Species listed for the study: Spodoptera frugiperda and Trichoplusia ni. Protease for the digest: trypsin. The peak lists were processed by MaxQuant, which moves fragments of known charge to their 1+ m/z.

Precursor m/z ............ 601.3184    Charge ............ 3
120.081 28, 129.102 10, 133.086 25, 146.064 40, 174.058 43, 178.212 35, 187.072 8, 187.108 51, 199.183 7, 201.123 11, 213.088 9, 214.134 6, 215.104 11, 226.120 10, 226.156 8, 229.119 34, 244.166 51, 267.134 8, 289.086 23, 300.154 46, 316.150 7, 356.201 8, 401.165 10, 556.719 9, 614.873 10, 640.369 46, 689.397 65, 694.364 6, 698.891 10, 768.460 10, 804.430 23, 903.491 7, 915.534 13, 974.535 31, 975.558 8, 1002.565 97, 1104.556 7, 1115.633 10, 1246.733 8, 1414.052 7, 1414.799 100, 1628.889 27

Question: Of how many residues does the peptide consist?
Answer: Its length is 16 residues.

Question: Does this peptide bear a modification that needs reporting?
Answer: Yes. The peptide carries the following: acetylation on the N-terminus.

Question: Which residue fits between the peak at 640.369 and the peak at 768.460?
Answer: With a residue mass of 128.095, lysine (K) matches the gap of 128.091.

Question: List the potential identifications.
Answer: [Acetyl]-MDVGELLSFKPTPTPK (99%)

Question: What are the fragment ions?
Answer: F immonium = 120.081, y1-H2O = 129.102, a1 = 146.064, b1 = 174.058, int GE = 187.072, int DV-CO = 187.108, int LS = 201.123, int DV = 215.104, y2-H2O = 226.156, y2 = 244.166, b2 = 289.086, int GEL = 300.154, int DVGE = 401.165, y11^2+ = 614.873, y6 = 640.369, y13-H2O^2+ = 698.891, y7 = 768.460, y8 = 915.534, y9 = 1002.565, y13 = 1414.799, y15 = 1628.889

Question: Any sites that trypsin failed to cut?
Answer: None present.

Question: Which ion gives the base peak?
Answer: For m/z 1414.799, the assignment is y13: the last 13 residues (GELLSFKPTPTPK), charge 1+.

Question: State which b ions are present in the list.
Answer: b1 and b2.

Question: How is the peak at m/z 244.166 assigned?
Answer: The peak at m/z 244.166 is y2: the last 2 residues (PK), charge 1+.